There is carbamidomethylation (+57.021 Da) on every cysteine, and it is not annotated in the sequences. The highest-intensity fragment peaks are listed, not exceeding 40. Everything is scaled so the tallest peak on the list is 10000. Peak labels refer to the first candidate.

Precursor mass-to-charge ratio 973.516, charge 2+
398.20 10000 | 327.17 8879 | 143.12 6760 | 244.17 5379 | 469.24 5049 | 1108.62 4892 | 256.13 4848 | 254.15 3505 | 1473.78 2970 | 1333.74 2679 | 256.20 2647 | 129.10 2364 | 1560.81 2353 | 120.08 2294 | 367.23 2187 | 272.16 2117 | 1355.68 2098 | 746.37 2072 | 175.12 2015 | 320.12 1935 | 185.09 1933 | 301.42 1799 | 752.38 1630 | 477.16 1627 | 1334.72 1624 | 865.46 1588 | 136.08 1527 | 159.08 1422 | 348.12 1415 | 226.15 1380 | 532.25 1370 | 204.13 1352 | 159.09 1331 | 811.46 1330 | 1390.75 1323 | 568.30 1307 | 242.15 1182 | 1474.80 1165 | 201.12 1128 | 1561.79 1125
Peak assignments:
mz,ion
244.17,y2+ +PK
811.46,y7+
1108.62,y10+ +PLS
1333.74,y13+ +PGA
1390.75,y14+ +G
185.09,b2+ +[Acetyl]-AA
256.13,b3+ +A
327.17,b4+ +A
398.20,b5+ +A
469.24,b6+ +A
129.10,y1-H2O+
226.15,y2-H2O+
159.08,internal AS
201.12,internal LS
568.30,internal PDELL
Sequence: [Acetyl]-AAAAAASGPGAPLSPDELLPK [confident]
Molecular formula: C86H140N22O29; Theoretical neutral mass: 1945.0157 Da; Bond coverage: 10 of 20; Observed mass: 1945.017 Da; Stretches of unproven order: A1-A2, P9-A11, P12-S14, P15-L19, P20-K21

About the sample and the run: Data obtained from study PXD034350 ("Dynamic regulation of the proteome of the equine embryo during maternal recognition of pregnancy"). Sample organism: Equus caballus. Recorded for this sample: material: embryo (conceptus). The peptides come from proteins digested with trypsin. Spectra were acquired by HCD fragmentation; the instrument was Q Exactive HF.